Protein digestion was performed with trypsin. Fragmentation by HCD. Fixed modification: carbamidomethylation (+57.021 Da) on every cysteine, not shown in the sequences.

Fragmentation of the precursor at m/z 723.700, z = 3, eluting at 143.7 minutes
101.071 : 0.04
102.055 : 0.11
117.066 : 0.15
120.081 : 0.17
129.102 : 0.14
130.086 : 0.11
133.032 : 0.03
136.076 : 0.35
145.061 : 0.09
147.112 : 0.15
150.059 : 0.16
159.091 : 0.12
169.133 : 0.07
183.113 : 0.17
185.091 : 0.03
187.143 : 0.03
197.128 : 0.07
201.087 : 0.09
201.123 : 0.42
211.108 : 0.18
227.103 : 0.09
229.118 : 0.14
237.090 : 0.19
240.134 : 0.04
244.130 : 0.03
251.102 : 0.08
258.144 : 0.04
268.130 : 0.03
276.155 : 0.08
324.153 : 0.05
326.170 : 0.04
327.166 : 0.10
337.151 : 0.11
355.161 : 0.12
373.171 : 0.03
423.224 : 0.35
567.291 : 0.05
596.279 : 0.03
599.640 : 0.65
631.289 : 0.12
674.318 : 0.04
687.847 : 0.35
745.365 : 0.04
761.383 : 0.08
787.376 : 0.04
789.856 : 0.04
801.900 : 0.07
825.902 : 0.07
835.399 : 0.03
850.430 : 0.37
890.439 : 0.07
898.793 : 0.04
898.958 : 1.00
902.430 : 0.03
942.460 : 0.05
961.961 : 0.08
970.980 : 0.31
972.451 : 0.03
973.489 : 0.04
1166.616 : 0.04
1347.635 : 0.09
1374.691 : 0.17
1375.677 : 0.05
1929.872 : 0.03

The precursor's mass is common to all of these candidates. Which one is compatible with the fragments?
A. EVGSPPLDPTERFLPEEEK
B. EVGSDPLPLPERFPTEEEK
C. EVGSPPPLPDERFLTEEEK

EVGSPPLDPTERFLPEEEK (A). Ion matches (b and y): 13 for A, 9 for B and 9 for C.

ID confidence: firm, 99%
Labelled peaks:
102.055 → a1
117.066 → int. GS-CO
120.081 → F immonium
129.102 → y1-H2O
130.086 → y1-NH3
145.061 → int. GS
147.112 → y1
185.091 → int. SP
201.123 → a2
211.108 → b2-H2O
227.103 → int. PE
229.118 → b2
244.130 → int. VGS
258.144 → a3
268.130 → b3-H2O
276.155 → y2
326.170 → int. PLD
355.161 → b4-H2O
373.171 → b4
423.224 → int. PPLD
631.289 → y5
687.847 → y11 2+
745.365 → y12 2+
761.383 → b14-NH3 2+
801.900 → y13 2+
850.430 → y14 2+
890.439 → y15-NH3 2+
898.958 → y15 2+
942.460 → y16 2+
970.980 → y17 2+
1374.691 → y11